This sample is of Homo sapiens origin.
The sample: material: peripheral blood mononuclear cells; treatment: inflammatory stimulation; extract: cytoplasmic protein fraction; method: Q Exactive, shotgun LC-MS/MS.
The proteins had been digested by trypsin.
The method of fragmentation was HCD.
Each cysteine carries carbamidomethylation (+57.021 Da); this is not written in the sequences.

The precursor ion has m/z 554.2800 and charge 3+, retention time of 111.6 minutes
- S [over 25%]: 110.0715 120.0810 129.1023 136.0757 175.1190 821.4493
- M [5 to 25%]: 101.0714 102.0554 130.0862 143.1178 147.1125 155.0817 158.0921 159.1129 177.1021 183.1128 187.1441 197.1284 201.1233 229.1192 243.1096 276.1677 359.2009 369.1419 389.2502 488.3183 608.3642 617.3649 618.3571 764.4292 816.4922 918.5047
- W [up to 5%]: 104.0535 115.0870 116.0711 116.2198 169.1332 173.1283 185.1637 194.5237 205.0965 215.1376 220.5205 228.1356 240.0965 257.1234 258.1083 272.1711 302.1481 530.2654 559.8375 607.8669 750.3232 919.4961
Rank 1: IN[Deamidated]QQEEPGFEVITR
Est. probability: 0.55
Not ruled out: INQQ[Deamidated]EEPGFEVITR (prob. 0.20); INQQEEPGFEVITR at M+1 (prob. 0.10); INQ[Deamidated]QEEPGFEVITR (prob. 0.10)
Source protein: TBC1 domain family member 15 (TBC1D15, Q8TC07)
Protein positions: 289-302
Species: Homo sapiens
Assigned peaks for the leading candidate:
175.1190: y1
276.1677: y2
389.2502: y3
488.3183: y4
617.3649: y5
764.4292: y6
821.4493: y7
918.5047: y8
229.1192: b2
158.0921: y1-NH3
201.1233: a2
155.0817: internal-PG
177.1021: internal-GF-CO
187.1441: internal-IT-CO
197.1284: internal-IT-H2O
205.0965: internal-GF
215.1376: internal-IT
240.0965: internal-QE-H2O
257.1234: internal-QQ
258.1083: internal-QE
302.1481: internal-PGF
101.0714: imm(Q)
102.0554: imm(E)
120.0810: imm(F)